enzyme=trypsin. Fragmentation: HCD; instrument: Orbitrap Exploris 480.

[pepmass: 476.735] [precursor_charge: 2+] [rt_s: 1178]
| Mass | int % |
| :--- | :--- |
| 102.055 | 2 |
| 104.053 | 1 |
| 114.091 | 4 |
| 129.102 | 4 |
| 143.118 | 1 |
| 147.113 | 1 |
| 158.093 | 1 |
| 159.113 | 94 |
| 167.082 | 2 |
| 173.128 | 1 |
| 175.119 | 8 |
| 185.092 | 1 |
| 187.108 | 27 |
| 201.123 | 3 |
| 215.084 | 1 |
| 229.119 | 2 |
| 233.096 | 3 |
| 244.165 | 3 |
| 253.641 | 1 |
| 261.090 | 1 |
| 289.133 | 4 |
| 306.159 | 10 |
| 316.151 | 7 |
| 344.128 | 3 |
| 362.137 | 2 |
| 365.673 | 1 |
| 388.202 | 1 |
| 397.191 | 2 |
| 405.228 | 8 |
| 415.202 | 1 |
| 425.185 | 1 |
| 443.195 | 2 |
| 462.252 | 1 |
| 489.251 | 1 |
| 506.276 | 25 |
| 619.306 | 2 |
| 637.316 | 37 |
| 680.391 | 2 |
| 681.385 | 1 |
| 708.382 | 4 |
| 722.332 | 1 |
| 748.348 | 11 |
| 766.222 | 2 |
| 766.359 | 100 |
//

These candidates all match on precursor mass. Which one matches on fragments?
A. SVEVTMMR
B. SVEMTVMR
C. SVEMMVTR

It's B: SVEMTVMR.

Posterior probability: 99%
Fragment matches: immonium E (102.06), immonium M (104.05), y1-NH3 (158.09), a2 (159.11), int TV-CO (173.13), y1 (175.12), b2 (187.11), int TV (201.12), int MT-H2O (215.08), int VE (229.12), int MT (233.10), y4++ (253.64), int EM (261.09), y2-NH3 (289.13), y2 (306.16), b3 (316.15), int EMT-H2O (344.13), int EMT (362.14), y3-NH3 (388.20), y3 (405.23), y4-NH3 (489.25), y4 (506.28), y5-H2O (619.31), y5 (637.32), y6-H2O (748.35), y6 (766.36)